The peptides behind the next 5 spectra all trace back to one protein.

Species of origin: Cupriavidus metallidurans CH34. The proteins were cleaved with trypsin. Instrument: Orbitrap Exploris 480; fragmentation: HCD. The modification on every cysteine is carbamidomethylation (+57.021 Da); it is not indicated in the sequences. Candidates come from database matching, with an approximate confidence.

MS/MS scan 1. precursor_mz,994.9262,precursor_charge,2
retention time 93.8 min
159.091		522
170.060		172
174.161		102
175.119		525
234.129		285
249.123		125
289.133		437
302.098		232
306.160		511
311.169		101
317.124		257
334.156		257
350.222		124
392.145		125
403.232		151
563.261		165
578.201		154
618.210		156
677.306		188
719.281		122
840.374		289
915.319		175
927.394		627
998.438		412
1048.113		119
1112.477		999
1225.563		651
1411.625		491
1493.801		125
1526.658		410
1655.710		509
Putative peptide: WFEDGEINASYNCLDR
Probability: 99%
Peak annotations: y9+ = 1112.477, y10+ = 1225.563, y7+ = 927.394, y1+ = 175.119, imm W = 159.091, a2+ = 306.160, y14+ = 1655.710, y12+ = 1411.625, y8+ = 998.438, y13+ = 1526.658, y6+ = 840.374, b2+ = 334.156, EDG internal = 302.098, y5+ = 677.306, y4+ = 563.261, y3+ = 403.232, FED internal = 392.145

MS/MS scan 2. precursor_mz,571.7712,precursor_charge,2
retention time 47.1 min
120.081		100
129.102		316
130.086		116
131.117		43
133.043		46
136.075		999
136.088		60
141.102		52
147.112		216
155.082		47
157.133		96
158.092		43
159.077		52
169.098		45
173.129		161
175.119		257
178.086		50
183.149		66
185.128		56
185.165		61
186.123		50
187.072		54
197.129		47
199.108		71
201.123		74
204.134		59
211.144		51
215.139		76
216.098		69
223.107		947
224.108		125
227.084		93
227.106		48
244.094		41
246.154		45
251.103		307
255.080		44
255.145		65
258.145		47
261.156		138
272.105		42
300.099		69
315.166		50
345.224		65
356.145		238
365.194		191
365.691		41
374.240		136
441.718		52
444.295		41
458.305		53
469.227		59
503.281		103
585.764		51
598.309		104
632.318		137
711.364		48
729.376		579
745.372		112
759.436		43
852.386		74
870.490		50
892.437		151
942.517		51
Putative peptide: SYYPEELGGK
Probability: 99%
Peak annotations: imm Y = 136.075, a2+ = 223.107, y7+ = 729.376, y1-H2O+ = 129.102, b2+ = 251.103, PEE internal = 356.145, y1+ = 147.112, y7++ = 365.194, y8+ = 892.437, y3+ = 261.156, y6+ = 632.318, y4+ = 374.240, y1-NH3+ = 130.086, y5+ = 503.281, PEEL internal = 469.227, y2+ = 204.134, y2-H2O+ = 186.123, y7-H2O+ = 711.364

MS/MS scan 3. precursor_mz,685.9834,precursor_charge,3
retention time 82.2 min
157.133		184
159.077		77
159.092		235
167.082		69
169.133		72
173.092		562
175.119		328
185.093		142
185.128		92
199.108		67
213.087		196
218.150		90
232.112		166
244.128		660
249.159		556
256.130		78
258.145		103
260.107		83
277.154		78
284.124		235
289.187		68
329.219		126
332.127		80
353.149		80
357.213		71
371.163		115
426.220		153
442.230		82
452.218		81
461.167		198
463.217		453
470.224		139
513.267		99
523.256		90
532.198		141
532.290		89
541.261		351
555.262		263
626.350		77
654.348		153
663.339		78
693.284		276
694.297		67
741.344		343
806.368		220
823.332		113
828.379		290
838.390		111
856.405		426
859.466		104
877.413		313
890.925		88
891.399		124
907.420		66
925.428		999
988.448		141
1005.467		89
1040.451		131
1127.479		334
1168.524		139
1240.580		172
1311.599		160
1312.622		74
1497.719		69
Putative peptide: TAAIPSM(ox)EAYQALCDEAAK
Probability: 99%
Peak annotations: b3+ = 244.128, b2+ = 173.092, y8+ = 877.413, y6+ = 693.284, y7+ = 806.368, PSM(ox)E internal = 461.167, y9-NH3+ = 988.448, y10+ = 1168.524, a4+ = 329.219, y2+ = 218.150, y9+ = 1005.467, PSM(ox) internal = 332.127, b4+ = 357.213, y3+ = 289.187

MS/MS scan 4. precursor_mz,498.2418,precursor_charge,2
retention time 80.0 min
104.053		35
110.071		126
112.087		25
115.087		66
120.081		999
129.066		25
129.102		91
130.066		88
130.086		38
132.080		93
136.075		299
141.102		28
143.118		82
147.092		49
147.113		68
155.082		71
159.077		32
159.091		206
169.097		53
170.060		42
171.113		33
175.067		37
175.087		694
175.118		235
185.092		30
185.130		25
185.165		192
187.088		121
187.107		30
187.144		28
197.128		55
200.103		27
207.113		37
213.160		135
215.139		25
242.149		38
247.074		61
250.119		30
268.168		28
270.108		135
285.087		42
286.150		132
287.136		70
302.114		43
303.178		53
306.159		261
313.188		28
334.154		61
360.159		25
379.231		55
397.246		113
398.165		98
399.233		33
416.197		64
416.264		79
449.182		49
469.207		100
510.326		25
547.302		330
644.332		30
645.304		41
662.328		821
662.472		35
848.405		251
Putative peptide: FWDMIQR
Probability: 99%
Peak annotations: imm F = 120.081, y5+ = 662.328, y4+ = 547.302, a2+ = 306.159, y6+ = 848.405, y1+ = 175.118, imm W = 159.091, y2-NH3+ = 286.150, y3+ = 416.264, y6-NH3++ = 416.197, b2+ = 334.154, DM internal = 247.074, y2+ = 303.178, b3+ = 449.182, WD internal = 302.114, y5-NH3+ = 645.304, IQ internal = 242.149, imm M = 104.053, y3-NH3+ = 399.233, DMI internal = 360.159, imm R-NH3 = 112.087

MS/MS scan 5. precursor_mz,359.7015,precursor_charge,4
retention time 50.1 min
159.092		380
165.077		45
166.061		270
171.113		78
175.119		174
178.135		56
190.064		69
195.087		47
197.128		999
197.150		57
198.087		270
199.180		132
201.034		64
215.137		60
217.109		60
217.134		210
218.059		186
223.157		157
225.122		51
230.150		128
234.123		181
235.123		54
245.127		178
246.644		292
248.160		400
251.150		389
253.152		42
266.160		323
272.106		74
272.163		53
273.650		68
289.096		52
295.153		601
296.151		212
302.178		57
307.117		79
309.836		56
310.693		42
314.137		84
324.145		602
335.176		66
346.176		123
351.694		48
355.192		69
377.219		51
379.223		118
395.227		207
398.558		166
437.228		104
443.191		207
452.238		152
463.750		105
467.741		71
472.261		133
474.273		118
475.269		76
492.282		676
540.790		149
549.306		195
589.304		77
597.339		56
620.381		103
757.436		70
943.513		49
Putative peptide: ELLHWHKPFTK
Probability: 99%
Peak annotations: y4+ = 492.282, y2+ = 248.160, imm W = 159.092, y4++ = 246.644, y3+ = 395.227, y9+++ = 398.558, WHK internal = 452.238, y8++ = 540.790, y7++ = 472.261, y2-H2O+ = 230.150, PFT internal = 346.176, y4-H2O+ = 474.273, y6++ = 379.223, b7-H2O++ = 463.750, LHW internal = 437.228, y5+ = 620.381, HWHK internal = 589.304, b4-H2O+ = 475.269, y6+ = 757.436, a2+ = 215.137, y5-NH3++ = 302.178, y9++ = 597.339, y3-H2O+ = 377.219, b2-H2O+ = 225.122, y7+ = 943.513, y6+++ = 253.152, y5++ = 310.693

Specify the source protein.
Acetyl-coenzyme A synthetase (acsA, Q1LL27).

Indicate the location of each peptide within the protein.
TAAIPSMEAYQALCDEAAK (23-41), ELLHWHKPFTK (53-63), WFEDGEINASYNCLDR (75-90), FWDMIQR (348-354), SYYPEELGGK (497-506).

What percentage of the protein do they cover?
They cover 63 of 660 residues (10%).